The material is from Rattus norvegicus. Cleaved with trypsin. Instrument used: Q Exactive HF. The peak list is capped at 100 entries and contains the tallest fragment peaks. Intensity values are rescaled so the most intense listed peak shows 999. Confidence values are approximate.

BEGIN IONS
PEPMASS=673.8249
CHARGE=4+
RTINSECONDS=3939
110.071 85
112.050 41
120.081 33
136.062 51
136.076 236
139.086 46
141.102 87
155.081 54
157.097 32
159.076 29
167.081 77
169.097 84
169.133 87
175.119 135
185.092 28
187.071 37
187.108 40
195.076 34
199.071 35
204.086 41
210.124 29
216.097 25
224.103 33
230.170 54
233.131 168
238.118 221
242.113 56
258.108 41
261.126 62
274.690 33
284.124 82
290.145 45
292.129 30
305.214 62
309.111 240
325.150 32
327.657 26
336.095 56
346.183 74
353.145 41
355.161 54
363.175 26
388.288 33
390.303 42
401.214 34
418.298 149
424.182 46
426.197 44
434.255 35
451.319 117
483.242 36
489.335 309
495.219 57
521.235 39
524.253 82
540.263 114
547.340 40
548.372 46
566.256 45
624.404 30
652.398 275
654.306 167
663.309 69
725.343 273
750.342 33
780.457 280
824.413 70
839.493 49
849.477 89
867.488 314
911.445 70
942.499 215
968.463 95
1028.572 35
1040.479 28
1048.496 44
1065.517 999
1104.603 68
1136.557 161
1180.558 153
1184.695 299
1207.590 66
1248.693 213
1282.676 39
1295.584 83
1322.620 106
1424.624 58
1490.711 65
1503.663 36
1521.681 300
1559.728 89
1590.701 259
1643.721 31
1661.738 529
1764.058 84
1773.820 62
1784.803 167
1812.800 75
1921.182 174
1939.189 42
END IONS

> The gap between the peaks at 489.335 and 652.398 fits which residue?
That is a gap of 163.063, so it matches tyrosine (Y) (residue mass 163.063).

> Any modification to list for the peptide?
Yes. Mods: a TMTpro tag on the N-terminus and phosphorylation on S8.

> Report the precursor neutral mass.
First m/z − 1.00728, then × 4: 2691.270 Da.

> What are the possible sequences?
(tmtpro)-IAYQSPAS(ph)PADAAPGSVANGHGGGR
Certainty: secure, 99%

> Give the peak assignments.
110.071: imm. H, 136.076: imm. Y, 141.102: int. PA-CO, 155.081: int. PG, 157.097: int. SP-CO, 159.076: int. AD-CO, 167.081: int. SP-H2O, 169.097: int. PA, 175.119: y1, 185.092: int. SP, 187.071: int. AD, 187.108: int. SV, 216.097: int. QS, 224.103: int. PGS-H2O, 242.113: int. PGS, 258.108: int. ADA, 284.124: int. PAD, 292.129: int. YQ, 305.214: whole tag, 327.657: y7++, 336.095: int. PAS(ph), 346.183: y4, 355.161: int. PADA, 363.175: y8++, 390.303: a1, 418.298: b1, 426.197: int. PADAA, 483.242: y5, 489.335: b2, 524.253: y12-H2O++, 540.263: y6, 624.404: a3, 652.398: b3, 654.306: y7, 725.343: y8, 780.457: b4, 824.413: y9, 839.493: a5, 849.477: b5-H2O, 867.488: b5, 911.445: y10, 968.463: y11, 1048.496: y12-NH3, 1065.517: y12, 1104.603: b8-H3PO4, 1136.557: y13, 1207.590: y14, 1322.620: y15, 1490.711: y17, 1559.728: y18-H3PO4